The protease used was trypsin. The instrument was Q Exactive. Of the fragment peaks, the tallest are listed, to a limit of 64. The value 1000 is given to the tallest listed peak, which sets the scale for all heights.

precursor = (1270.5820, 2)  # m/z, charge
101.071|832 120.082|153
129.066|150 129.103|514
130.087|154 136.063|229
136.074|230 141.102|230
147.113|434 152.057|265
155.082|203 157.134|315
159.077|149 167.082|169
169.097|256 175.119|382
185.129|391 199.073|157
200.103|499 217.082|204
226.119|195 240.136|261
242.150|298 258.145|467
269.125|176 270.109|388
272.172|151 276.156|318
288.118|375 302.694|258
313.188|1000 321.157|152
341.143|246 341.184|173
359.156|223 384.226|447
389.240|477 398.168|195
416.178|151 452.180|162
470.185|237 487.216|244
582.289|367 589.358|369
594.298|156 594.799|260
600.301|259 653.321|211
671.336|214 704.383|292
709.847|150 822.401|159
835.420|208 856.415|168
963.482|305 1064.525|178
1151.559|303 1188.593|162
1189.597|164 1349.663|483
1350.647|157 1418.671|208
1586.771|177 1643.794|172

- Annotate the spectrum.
  147.113	y1 +K
276.156	y2 +E
389.240	y3 +L
589.358	y5 +SL
704.383	y6 +D
835.420	y7 +M
963.482	y9 +GA
1064.525	y10 +T
1151.559	y11 +S
1349.663	y13 +PT
185.129	b2 +AL
313.188	b3 +Q
384.226	b4 +A
600.301	b6 +SE
671.336	b7 +A
856.415	b9 +QG
129.103	y1-H2O
130.087	y1-NH3
258.145	y2-H2O
1418.671	y14-H3PO4
709.847	y14-H3PO4++
1586.771	y16-H3PO4
1643.794	y17-H3PO4
822.401	y17-H3PO4++
582.289	b6-H2O
653.321	b7-H2O
157.134	a2
129.066	int. GA
141.102	int. PA-CO
155.082	int. GP
159.077	int. AS
169.097	int. PA
199.073	int. SE-H2O
200.103	int. QA
217.082	int. SE
226.119	int. GPA
242.150	int. LQ
270.109	int. ASE-H2O
288.118	int. ASE
359.156	int. ASEA
416.178	int. QASE
101.071	imm(Q)

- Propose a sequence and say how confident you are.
  ALQASEAQGPAS[+79.9663]PTSTGAMDSLLEK - secure